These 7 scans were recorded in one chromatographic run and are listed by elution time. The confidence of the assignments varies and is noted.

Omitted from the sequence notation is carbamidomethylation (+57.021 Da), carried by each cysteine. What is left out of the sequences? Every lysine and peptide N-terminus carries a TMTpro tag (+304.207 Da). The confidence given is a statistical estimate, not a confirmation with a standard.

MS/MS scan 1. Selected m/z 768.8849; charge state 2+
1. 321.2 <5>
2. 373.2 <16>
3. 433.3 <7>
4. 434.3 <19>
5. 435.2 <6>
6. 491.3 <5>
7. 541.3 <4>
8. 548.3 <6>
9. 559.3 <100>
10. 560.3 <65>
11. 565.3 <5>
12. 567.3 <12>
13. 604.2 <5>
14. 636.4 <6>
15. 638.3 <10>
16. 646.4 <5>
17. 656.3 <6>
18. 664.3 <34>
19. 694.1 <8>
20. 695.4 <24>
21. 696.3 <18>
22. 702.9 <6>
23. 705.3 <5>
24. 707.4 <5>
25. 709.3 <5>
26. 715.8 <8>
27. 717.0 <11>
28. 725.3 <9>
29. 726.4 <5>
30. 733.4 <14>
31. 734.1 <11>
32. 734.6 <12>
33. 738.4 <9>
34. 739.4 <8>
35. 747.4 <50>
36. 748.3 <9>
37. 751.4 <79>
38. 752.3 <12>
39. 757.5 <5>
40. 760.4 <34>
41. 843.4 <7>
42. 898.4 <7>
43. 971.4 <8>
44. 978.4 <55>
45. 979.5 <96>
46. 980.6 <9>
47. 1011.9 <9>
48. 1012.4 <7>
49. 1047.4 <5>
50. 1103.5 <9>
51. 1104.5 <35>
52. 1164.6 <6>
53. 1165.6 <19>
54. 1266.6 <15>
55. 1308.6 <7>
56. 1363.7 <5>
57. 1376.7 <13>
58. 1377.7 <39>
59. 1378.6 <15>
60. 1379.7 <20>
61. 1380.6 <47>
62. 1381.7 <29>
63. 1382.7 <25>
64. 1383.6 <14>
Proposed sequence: EGGFAPDGETPR [confident, 99%]
Theoretical neutral mass: 1535.7541 Da; Error: +0.8 ppm; Matched intensity: 23%
Ions assigned:
373.2 → y3
434.3 → b1
435.2 → b1 iso1
491.3 → b2
541.3 → y5-H2O
548.3 → b3
559.3 → y5
656.3 → y6-H2O
695.4 → b4
738.4 → a5
978.4 → b7
1103.5 → y11
1164.6 → b9

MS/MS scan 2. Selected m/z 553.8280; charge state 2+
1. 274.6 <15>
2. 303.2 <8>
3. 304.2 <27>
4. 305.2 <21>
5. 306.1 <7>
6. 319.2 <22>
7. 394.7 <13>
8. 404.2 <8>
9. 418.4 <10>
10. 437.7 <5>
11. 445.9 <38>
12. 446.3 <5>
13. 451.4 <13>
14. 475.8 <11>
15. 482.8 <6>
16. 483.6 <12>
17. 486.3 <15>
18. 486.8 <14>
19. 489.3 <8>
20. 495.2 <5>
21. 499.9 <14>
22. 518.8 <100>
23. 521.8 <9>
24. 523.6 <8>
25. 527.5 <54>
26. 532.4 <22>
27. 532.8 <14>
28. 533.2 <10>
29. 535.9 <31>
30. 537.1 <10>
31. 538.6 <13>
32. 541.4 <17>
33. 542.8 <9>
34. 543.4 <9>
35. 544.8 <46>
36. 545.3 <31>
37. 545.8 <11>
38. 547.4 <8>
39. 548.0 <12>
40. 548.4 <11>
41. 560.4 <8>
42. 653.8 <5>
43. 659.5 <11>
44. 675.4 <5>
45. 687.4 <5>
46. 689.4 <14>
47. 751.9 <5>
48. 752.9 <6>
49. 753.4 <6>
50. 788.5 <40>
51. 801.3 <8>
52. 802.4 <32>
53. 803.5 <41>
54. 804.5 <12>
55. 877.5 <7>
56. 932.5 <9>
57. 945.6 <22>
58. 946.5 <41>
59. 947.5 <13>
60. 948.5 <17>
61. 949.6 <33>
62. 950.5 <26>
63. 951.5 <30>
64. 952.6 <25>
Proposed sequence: IAADLGSR [tentative, 60%]; alternatively LAAVEGSR [doubtful, 5%]
Ions assigned for the leading candidate:
319.2 → y3
418.4 → b1
489.3 → b2
532.4 → a3
544.8 → parent-H2O^2
547.4 → y5
560.4 → b3
675.4 → b4
689.4 → y7
788.5 → b5
932.5 → b7

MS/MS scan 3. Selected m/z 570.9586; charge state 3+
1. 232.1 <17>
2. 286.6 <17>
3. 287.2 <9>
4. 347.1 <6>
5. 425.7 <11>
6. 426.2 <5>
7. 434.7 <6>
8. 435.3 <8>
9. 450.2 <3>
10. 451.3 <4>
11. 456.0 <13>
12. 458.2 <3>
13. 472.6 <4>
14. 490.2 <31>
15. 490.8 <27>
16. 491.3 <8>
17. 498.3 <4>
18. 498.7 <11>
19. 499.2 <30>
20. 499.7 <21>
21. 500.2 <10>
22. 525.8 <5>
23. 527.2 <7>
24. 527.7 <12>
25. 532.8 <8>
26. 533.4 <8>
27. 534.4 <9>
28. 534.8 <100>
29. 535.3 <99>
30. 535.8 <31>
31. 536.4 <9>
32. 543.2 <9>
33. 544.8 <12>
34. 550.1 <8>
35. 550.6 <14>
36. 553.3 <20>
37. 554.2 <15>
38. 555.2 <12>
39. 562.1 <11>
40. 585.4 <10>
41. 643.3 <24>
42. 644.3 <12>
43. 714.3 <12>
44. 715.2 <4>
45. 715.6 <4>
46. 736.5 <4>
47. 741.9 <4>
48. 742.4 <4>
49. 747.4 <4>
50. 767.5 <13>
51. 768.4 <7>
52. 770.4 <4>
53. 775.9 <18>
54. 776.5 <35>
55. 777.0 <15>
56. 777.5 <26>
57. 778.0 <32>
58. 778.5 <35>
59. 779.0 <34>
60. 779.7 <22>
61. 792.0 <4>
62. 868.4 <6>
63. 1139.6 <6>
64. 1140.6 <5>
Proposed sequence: YGELTEAAPQDGR [fairly confident, 90%]
Theoretical neutral mass: 1709.8545 Da; Error: -0.3 ppm; Matched intensity: 31%
Ions assigned:
232.1 → y2
286.6 → y5^2
347.1 → y3
458.2 → y4-NH3
472.6 → y9^2
490.2 → b6-H2O^2
499.2 → b6^2
525.8 → b7-H2O^2
534.8 → b7^2
643.3 → y6
644.3 → y6 iso1
714.3 → y7
715.2 → y7 iso1
767.5 → b4
768.4 → b4 iso1
868.4 → b5
1139.6 → b8
1140.6 → b8 iso1

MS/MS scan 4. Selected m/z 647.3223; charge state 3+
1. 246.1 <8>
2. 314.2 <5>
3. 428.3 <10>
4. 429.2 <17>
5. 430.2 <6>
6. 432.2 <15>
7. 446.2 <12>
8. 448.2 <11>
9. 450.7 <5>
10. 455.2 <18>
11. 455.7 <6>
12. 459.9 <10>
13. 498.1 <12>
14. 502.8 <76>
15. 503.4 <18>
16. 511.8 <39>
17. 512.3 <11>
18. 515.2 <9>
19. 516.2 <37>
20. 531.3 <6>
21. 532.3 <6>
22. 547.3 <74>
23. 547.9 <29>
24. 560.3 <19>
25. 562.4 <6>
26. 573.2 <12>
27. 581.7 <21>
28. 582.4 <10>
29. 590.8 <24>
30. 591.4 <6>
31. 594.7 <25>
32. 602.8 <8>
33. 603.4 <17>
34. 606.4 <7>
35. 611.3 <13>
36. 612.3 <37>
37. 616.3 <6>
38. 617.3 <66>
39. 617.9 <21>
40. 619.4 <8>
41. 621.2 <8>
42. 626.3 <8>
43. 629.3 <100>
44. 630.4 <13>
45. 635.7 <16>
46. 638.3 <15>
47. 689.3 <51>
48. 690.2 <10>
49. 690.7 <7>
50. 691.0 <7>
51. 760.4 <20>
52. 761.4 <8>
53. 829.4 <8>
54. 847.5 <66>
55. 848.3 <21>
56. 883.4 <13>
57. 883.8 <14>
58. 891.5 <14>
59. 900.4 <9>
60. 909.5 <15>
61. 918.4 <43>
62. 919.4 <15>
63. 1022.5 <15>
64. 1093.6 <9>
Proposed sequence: TEASDTIASAEQDAAR [confident, 99%]
Theoretical neutral mass: 1938.9455 Da; Error: -0.2 ppm; Matched intensity: 49%
Ions assigned:
246.1 → y2
432.2 → y4
450.7 → y9-H2O^2
459.9 → y9^2
511.8 → b7^2
516.2 → y10^2
547.3 → b8^2
560.3 → y5
590.8 → b9^2
606.4 → b3
617.3 → b10-H2O^2
626.3 → b10^2
689.3 → y6
690.2 → y6 iso1
760.4 → y7
761.4 → y7 iso1
829.4 → y8-H2O
847.5 → y8
883.4 → b15^2
891.5 → b6-H2O
900.4 → y9-H2O
909.5 → b6
918.4 → y9
919.4 → y9 iso1
1022.5 → b7
1093.6 → b8

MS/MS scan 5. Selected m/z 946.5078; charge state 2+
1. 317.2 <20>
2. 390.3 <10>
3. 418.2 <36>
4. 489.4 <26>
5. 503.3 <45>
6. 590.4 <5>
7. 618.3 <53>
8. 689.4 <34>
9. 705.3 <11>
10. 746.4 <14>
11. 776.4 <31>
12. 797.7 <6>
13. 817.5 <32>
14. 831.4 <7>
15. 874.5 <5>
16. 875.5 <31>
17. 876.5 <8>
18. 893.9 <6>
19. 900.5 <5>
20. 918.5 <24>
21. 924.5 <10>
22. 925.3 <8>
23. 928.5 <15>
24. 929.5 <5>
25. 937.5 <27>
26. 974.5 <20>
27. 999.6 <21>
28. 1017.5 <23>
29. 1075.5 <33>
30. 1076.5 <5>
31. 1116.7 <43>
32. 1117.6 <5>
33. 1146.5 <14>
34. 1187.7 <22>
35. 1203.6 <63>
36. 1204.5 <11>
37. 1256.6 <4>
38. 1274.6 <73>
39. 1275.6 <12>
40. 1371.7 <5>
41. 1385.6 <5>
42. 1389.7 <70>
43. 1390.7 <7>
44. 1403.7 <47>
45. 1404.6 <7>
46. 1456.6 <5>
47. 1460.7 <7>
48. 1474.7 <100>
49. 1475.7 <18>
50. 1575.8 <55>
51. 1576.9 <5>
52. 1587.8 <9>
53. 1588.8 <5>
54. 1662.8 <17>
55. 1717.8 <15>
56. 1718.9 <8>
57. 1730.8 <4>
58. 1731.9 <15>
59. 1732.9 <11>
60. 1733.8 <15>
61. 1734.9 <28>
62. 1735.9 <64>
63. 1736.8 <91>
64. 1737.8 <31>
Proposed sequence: LAEAGATVVASDADAAR [confident, 99%]
Theoretical neutral mass: 1890.9972 Da; Error: +2.1 ppm; Matched intensity: 76%
Ions assigned:
317.2 → y3
390.3 → a1
418.2 → b1
489.4 → b2
503.3 → y5
590.4 → a3
618.3 → b3 or y6
689.4 → b4
705.3 → y7
746.4 → b5
776.4 → y8
817.5 → b6
875.5 → y9
876.5 → y9 iso1
900.5 → b7-H2O
918.5 → b7
937.5 → parent-H2O^2
974.5 → y10
999.6 → b8-H2O
1017.5 → b8
1075.5 → y11
1076.5 → y11 iso1
1116.7 → b9
1117.6 → b9 iso1
1146.5 → y12
1187.7 → b10
1203.6 → y13
1204.5 → y13 iso1
1256.6 → y14-H2O
1274.6 → y14
1275.6 → y14 iso1
1371.7 → b12-H2O
1385.6 → y15-H2O
1389.7 → b12
1390.7 → b12 iso1
1403.7 → y15
1404.6 → y15 iso1
1456.6 → y16-H2O
1460.7 → b13
1474.7 → y16
1475.7 → y16 iso1
1575.8 → b14
1576.9 → b14 iso1
1717.8 → b16
1718.9 → b16 iso1

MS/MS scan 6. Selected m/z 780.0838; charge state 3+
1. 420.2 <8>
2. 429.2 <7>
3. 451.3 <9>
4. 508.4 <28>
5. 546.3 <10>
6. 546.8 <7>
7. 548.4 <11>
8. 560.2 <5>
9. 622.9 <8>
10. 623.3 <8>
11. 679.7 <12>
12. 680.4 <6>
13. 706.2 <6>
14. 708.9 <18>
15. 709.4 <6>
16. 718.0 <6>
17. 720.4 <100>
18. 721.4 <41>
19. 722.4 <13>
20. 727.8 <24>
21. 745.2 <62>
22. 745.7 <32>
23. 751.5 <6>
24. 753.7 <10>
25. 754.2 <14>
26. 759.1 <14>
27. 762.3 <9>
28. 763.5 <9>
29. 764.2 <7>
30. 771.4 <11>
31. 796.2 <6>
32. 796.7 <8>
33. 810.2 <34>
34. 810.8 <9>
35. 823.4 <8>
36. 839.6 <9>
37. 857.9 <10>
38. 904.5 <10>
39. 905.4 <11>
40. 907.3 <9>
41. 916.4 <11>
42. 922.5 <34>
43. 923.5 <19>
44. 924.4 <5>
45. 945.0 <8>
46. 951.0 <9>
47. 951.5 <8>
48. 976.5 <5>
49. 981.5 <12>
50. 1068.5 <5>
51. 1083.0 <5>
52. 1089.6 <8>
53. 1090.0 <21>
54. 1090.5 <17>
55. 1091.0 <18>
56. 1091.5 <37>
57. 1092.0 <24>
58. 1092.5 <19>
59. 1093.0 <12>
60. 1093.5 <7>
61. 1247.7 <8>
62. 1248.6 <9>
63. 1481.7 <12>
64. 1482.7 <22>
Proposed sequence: CGTVTVPLDYAHPDGK [confident, 99%]
Theoretical neutral mass: 2337.2284 Da; Error: +0.5 ppm; Matched intensity: 41%
Ions assigned:
429.2 → y5^2
451.3 → y1
508.4 → y2
546.3 → y7^2
623.3 → b3 or y3
708.9 → y10^2
720.4 → y4
721.4 → y4 iso1
810.2 → b12^2
823.4 → b5
904.5 → b6-H2O
916.4 → b14^2
922.5 → b6
923.5 → b6 iso1
1091.5 → y7
1247.7 → b9
1481.7 → b11

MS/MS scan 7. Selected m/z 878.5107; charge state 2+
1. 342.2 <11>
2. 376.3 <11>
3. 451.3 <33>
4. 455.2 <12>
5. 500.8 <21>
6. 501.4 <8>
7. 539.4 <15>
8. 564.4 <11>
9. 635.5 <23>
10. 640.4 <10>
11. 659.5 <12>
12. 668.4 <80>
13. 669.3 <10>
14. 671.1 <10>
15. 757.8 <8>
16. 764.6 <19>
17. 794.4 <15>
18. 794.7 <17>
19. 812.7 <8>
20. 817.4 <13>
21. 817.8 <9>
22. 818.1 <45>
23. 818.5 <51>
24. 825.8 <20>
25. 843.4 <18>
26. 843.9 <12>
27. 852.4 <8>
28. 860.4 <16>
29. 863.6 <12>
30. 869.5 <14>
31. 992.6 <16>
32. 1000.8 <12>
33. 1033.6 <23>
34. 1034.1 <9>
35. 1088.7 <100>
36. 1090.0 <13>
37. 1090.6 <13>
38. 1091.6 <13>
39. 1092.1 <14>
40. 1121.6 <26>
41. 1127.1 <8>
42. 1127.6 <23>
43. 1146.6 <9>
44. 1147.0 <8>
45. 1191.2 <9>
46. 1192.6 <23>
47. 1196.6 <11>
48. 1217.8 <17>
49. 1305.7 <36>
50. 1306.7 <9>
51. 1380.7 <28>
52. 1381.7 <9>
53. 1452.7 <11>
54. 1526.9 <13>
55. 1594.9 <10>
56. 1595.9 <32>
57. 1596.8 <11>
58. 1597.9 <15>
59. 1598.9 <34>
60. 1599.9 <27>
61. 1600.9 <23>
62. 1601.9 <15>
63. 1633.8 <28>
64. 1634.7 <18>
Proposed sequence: AYEPQVEALK [confident, 99%]
Theoretical neutral mass: 1755.0064 Da; Error: +0.3 ppm; Matched intensity: 41%
Ions assigned:
376.3 → b1
451.3 → y1
539.4 → b2
564.4 → y2
635.5 → y3
640.4 → a3
668.4 → b3
669.3 → b3 iso1
764.6 → y4
863.6 → y5
869.5 → parent-H2O^2
992.6 → b6
1088.7 → y7
1121.6 → b7
1192.6 → b8
1217.8 → y8
1305.7 → b9
1306.7 → b9 iso1
1380.7 → y9
1381.7 → y9 iso1

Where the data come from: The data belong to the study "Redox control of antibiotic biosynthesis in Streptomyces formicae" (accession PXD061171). Sample from Streptomyces formicae. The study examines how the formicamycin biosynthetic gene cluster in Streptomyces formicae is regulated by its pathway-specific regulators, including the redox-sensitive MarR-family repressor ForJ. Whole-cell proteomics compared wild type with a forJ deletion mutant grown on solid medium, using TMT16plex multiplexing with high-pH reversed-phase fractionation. Enzyme: trypsin. Instrument used: Orbitrap Eclipse. Fragmentation used: CID. Fragment masses are of low resolution, good to about 0.5 m/z.